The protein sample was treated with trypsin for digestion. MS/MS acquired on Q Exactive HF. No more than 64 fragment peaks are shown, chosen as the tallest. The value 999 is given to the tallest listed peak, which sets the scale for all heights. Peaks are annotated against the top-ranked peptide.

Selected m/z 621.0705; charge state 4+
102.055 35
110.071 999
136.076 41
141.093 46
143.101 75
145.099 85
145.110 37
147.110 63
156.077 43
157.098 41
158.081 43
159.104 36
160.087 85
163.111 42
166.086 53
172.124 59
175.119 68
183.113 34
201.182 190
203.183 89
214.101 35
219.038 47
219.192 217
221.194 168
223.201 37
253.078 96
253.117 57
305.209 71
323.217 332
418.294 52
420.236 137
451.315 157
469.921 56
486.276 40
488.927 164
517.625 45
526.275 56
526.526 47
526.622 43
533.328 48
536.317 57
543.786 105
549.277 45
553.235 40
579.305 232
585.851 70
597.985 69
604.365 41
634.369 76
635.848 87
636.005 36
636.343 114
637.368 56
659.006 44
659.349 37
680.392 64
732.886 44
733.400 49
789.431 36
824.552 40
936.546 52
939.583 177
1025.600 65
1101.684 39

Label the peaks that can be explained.
102.055	imm(E)
110.071	imm(H)
166.086	y1
253.117	y2
305.209	intact tag
418.294	b1
469.921	b10^3
486.276	b6^2
488.927	b11^3
526.622	b12^3
543.786	b7^2
579.305	b8^2
597.985	b14^3
634.369	b3
635.848	b9^2
636.005	b15^3
732.886	b11^2
789.431	b12^2

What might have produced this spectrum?
[iTRAQ8plex]-ISEVTHDAIHGLVDNSHVSF
How sure: 0.99

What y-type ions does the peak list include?
y1 and y2.

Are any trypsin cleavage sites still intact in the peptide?
There are none.

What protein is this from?
Putative leucine-rich glioma-inactivated protein 1-like (C7M84_006289, A0A3R7MFS1), residues 55 to 74.

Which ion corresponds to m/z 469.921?
That peak, m/z 469.921, is b10^3: the first 10 residues (ISEVTHDAIH), charge 3+.